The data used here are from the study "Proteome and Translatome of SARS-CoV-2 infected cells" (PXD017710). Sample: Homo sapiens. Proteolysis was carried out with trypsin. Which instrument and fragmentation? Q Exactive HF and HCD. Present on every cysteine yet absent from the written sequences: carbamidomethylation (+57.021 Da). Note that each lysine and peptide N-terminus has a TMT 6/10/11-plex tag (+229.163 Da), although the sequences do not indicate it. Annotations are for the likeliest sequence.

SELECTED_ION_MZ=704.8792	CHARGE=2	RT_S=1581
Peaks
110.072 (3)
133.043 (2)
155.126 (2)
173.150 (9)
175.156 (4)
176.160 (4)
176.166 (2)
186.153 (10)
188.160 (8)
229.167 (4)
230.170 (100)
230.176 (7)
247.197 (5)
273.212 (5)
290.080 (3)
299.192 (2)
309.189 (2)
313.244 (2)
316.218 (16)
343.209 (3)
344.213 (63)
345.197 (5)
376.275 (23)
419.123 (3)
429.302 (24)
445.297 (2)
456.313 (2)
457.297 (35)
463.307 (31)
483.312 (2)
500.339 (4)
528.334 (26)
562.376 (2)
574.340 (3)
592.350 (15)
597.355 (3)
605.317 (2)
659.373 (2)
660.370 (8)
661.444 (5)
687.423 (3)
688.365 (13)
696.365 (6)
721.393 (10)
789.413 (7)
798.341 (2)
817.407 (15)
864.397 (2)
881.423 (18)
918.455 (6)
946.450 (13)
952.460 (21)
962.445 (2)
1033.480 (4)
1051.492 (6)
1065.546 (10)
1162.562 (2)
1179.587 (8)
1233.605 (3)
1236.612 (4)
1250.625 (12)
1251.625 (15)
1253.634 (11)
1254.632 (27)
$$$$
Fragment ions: y1 = 376.275, y2 = 463.307, y3 = 592.350, y4 = 721.393, y5 = 881.423, y6 = 952.460, y7 = 1065.546, b1 = 344.213, b2 = 457.297, b3 = 528.334, b4 = 688.365, b5 = 817.407, b6 = 946.450, b7 = 1033.480, y2-18 = 445.297, y3-18 = 574.340, y5-17 = 864.397, a1 = 316.218, a2 = 429.302, a3 = 500.339, a4 = 660.370, a5 = 789.413, a6 = 918.455, parent-17^2+ = 696.365, int. CE = 290.080, int. CEE = 419.123, C(cam) immonium = 133.043, whole tag = 230.170
Assignment: NLACEESK - confident, 99%
PTMs: only the fixed ones | Error: +0.3 ppm | Intensity explained: 72% | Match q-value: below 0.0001 | Source protein: Structural maintenance of chromosomes protein 2 (SMC2, O95347) | Location: 323-330 | Precursor neutral mass: 1407.744 Da | Order not shown by the fragments: none